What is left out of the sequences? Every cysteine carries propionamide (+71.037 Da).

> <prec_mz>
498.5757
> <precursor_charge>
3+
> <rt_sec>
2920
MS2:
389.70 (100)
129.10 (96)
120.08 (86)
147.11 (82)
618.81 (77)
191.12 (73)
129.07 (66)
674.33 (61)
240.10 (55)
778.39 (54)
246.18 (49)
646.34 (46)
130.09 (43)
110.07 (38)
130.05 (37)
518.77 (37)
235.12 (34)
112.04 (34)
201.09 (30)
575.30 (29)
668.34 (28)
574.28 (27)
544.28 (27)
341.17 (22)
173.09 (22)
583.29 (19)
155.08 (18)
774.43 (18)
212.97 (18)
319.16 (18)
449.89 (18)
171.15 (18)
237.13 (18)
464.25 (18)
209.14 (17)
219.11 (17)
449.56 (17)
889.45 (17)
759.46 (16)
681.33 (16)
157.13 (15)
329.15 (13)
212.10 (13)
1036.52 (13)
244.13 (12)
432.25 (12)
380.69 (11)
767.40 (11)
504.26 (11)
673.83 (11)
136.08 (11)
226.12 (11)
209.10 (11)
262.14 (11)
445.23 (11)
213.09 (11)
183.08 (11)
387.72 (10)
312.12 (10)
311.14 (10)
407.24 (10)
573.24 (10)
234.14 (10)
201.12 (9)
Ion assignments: 120.08 imm(F); 129.10 y(1)-H2O; 130.05 b(1); 130.09 y(1)-NH3; 147.11 y(1); 173.09 int(AE-CO); 183.08 int(AE-H2O); 201.09 int(AE); 240.10 b(2)-H2O; 244.13 int(DK); 246.18 y(2); 311.14 b(3)-H2O; 312.12 b(3)-NH3; 329.15 b(3); 387.72 y(7)++; 445.23 y(8)++; 504.26 y(4); 518.77 y(9)++; 574.28 y(10)-H2O++; 575.30 y(5); 583.29 y(10)++; 618.81 y(11)++; 646.34 y(6); 673.83 y(12)-H2O++; 674.33 y(12)-NH3++; 774.43 y(7); 889.45 y(8); 1036.52 y(9)
Proposed sequence: (+42.01)-SQAEFDKAAEEVK - high, 99%
Mods: acetylation on the N-terminus
Chemical formula: C64H100N16O25
Theoretical neutral mass: 1492.7046 Da
Precursor mass error: +0.5 ppm
Explained intensity: 53%
Bond coverage: 11 of 12
Source protein: Acyl-CoA-binding protein (DBI, P07107)
Protein positions: 2-14
Species: Bos taurus
Measured neutral mass: 1492.705 Da

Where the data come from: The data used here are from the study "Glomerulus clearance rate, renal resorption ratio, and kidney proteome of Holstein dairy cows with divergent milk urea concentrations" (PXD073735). Origin (species): Bos taurus. The sample: strain: German Holstein; material: kidney cortex and medulla; medium: total mixed ration, 15% crude protein. Enzyme used for proteolysis: trypsin. For these measurements the instrument was Q Exactive HF.